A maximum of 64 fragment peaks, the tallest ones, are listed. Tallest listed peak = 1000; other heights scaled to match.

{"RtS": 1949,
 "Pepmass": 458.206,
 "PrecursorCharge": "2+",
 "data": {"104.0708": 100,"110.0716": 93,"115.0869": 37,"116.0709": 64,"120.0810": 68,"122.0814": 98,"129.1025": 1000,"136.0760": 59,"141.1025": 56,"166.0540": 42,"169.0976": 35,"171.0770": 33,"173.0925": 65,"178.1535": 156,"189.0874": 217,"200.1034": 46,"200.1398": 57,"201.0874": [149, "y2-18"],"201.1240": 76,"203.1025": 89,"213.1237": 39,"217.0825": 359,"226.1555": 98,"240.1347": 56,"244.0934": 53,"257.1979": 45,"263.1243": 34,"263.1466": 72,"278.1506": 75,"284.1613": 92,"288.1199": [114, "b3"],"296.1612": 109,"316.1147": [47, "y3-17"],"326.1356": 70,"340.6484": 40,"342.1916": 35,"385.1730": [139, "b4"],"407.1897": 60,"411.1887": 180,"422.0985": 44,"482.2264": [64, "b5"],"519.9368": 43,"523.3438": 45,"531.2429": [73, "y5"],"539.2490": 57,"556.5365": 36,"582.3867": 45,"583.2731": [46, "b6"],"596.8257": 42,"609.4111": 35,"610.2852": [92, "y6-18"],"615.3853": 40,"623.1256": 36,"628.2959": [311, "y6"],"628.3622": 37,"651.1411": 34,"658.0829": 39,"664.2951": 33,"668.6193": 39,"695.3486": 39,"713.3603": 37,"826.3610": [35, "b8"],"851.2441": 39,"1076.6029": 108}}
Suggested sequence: SAEPPTNEA
Match probability: 98%
Mods: none
Chemical formula: C37H58N10O17
Intensity explained: 19%
Bond coverage: 5 of 8
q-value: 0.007
Protein match: Storkhead-box protein 2 (STOX2, Q9P2F5)

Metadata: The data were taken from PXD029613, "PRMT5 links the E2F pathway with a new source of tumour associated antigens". The sample was taken from Homo sapiens. Sample conditions: strain: HCT116; material: colon cancer cells. Enzyme field: none; sample not digested. What were the spectra measured on? Orbitrap Fusion Lumos.